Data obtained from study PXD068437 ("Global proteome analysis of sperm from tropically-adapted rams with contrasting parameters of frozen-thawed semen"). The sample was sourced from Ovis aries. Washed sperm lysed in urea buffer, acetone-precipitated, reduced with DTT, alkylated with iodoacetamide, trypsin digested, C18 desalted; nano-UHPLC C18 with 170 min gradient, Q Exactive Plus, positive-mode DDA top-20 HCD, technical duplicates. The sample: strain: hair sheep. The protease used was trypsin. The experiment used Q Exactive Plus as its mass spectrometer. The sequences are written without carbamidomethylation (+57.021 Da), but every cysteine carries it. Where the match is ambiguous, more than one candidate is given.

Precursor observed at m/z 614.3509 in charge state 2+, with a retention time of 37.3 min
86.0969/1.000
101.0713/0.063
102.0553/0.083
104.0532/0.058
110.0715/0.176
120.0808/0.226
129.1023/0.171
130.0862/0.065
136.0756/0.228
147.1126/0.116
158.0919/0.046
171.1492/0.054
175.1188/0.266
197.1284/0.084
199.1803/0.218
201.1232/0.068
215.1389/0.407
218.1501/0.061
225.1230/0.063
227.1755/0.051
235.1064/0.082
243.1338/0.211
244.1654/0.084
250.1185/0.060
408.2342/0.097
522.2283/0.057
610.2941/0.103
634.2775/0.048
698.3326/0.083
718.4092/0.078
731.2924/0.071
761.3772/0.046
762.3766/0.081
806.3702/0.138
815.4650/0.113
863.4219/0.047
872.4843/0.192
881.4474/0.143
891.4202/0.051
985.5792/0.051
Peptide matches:
* ELLGPSNSLVAK (99%)
Modified residues: none
Chemical formula: C54H94N14O18
Monoisotopic mass: 1226.6871 Da
Intensity explained: 56%
Bond coverage: 6 of 11
Protein's organism: Ovis aries
Precursor neutral mass: 1226.687 Da
Stretches of unproven order: E1-L2, S6-V10
Labelled peaks: 86.0969 [immonium L/I]; 102.0553 [a1]; 129.1023 [y1-18]; 130.0862 [y1-17]; 147.1126 [y1]; 199.1803 [internal LL-28]; 201.1232 [y2-17]; 215.1389 [a2]; 218.1501 [y2]; 225.1230 [b2-18]; 227.1755 [internal LL]; 243.1338 [b2]; 408.2342 [y8^2]; 718.4092 [y7]; 815.4650 [y8]; 872.4843 [y9]